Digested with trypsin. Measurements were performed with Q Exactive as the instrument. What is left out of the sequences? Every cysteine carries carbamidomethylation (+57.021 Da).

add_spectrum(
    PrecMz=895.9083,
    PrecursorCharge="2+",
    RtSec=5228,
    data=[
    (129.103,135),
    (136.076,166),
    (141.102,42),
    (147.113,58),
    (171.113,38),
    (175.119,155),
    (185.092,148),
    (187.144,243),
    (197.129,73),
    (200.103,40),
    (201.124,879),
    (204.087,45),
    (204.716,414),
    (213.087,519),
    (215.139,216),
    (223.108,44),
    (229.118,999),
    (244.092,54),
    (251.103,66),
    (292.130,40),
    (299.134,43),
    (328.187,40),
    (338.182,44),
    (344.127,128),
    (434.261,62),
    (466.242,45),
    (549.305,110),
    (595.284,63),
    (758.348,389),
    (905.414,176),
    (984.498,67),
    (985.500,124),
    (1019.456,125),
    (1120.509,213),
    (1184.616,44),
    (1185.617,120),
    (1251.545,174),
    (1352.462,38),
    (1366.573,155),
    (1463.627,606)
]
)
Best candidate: DLVPDMTNFYEQYR, 99%
Formula: C80H115N19O26S
Bonds covered: 12 of 13
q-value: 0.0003
Order not shown by the fragments: D1-L2
Peaks accounted for: imm. Y (136.076), y1 (175.119), int PD-CO (185.092), int VP (197.129), a2 (201.124), int PD (213.087), b2 (229.118), int QY (292.130), b3 (328.187), y2 (338.182), int PDM (344.127), y3 (466.242), y4 (595.284), y5 (758.348), y6 (905.414), y7 (1019.456), y8 (1120.509), y9 (1251.545), y10 (1366.573), y11 (1463.627)